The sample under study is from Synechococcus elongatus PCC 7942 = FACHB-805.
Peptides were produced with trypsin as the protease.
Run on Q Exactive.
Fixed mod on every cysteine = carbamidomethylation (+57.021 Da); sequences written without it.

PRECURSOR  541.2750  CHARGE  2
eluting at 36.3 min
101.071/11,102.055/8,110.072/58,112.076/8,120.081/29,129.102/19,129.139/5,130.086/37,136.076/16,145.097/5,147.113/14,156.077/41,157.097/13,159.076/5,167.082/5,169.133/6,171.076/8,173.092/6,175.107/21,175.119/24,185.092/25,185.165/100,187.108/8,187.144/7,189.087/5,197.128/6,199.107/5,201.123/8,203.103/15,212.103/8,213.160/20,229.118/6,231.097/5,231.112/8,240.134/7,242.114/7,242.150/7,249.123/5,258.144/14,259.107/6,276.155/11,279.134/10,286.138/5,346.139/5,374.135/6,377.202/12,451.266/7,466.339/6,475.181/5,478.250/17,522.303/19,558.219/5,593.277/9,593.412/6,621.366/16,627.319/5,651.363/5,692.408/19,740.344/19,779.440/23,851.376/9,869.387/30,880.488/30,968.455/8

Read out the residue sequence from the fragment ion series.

At charge 2+, a precursor m/z of 541.2750 gives a neutral mass of 1080.535 Da.

y ions in order from the C-terminus, measured from water plus a proton (19.018):
y1 147.113: +128.095 = K
y2 276.155: +129.042 = E
y3 377.202: +101.047 = T
y4 478.250: +101.048 = T
y5 593.277: +115.027 = D
y6 740.344: +147.067 = F
y7 869.387: +129.043 = E
y8 968.455: +99.068 = V
What remains between the final y ion and the whole peptide (MH+)? 113.09 = L/I

For the matched peptide, LVEFDTTEK, the calculated mass is 1080.534 Da. Note that the steps do not separate L from I.

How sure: 99%
Identified fragments: 102.055 E immonium; 120.081 F immonium; 129.102 y1-H2O; 130.086 y1-NH3; 147.113 y1; 185.165 a2; 213.160 b2; 231.112 y4-NH3++; 258.144 y2-H2O; 276.155 y2; 377.202 y3; 478.250 y4; 593.277 y5; 740.344 y6; 851.376 y7-H2O; 869.387 y7; 968.455 y8